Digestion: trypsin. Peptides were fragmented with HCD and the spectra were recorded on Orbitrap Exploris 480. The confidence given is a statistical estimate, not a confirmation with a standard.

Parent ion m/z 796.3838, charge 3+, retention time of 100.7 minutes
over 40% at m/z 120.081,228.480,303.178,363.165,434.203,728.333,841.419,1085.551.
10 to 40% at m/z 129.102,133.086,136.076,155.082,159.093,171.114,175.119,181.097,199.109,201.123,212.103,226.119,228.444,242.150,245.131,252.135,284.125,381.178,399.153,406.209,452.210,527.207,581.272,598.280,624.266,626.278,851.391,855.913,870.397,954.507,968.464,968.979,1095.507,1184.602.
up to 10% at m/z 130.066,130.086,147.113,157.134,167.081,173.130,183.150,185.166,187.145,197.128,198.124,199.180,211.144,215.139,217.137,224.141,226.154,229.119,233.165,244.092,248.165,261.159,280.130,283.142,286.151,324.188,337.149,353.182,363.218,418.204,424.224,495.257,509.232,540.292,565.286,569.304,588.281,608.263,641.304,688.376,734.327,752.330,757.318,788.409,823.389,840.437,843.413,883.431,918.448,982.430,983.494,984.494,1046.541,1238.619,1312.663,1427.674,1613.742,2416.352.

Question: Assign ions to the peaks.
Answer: [(175.119, "y1 +R"), (303.178, "y2 +Q"), (418.204, "y3 +D"), (581.272, "y4 +Y"), (728.333, "y5 +F"), (841.419, "y6 +I"), (954.507, "y7 +L"), (1085.551, "y8 +M"), (1184.602, "y9 +V"), (1312.663, "y10 +Q"), (1427.674, "y11 +D"), (1613.742, "y13 +GE"), (855.913, "y14 2+ +P"), (968.464, "y17 2+ +PGA"), (280.130, "b3 +(pyro)-QAP"), (381.178, "b4 +T"), (452.210, "b5 +A"), (286.151, "y2-NH3"), (363.165, "b4-H2O"), (434.203, "b5-H2O"), (588.281, "b7-H2O"), (155.082, "a2"), (252.135, "a3"), (353.182, "a4"), (171.114, "int(PT-CO)"), (181.097, "int(PT-H2O)"), (199.109, "int(PT)"), (217.137, "int(ML-CO)"), (226.119, "int(APG)"), (233.165, "int(IF-CO)"), (244.092, "int(DQ)"), (245.131, "int(ML)"), (261.159, "int(IF)"), (283.142, "int(GAPG)"), (284.125, "int(PGE)"), (399.153, "int(PGED)"), (424.224, "int(IFY)"), (495.257, "int(PTAPGA)"), (509.232, "int(PGAPGE)"), (527.207, "int(PGEDQ)"), (626.278, "int(PGEDQV)"), (120.081, "immonium F"), (136.076, "immonium Y")]

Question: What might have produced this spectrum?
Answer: {"(pyro)-QAPTAPGAPGEDQVMLIFYDQR": "confident"}

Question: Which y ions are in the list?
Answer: y1, y2, y3, y4, y5, y6, y7, y8, y9, y10, y11, y13, y14 and y17.

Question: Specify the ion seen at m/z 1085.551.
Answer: At m/z 1085.551: y8, corresponding to the last 8 residues (MLIFYDQR), charge 1+.